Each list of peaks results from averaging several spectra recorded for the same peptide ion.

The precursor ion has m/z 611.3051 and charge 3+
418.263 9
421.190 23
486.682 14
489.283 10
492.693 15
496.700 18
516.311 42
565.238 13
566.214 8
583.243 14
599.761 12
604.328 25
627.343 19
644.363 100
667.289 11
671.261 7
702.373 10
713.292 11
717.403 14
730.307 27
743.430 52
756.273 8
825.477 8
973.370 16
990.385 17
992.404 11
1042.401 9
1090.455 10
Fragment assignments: y4 = 516.31 | y5 +Q = 644.36 | y6 +V = 743.43 | b5 = 583.24 | b6 +F = 730.31 | b8 +ME = 990.39 | y5-NH3 = 627.34 | y7-NH3 = 825.48 | b5-H2O = 565.24 | b5-NH3 = 566.21 | b8-NH3 = 973.37
Call: QDTHTFMEVVQEVLR
Posterior probability: 90%
Modified residues: none | Molecular formula: C79H126N22O26S | Bonds covered: 6 of 14

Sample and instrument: The specimen is from Zea mays. Dissociation method: CID.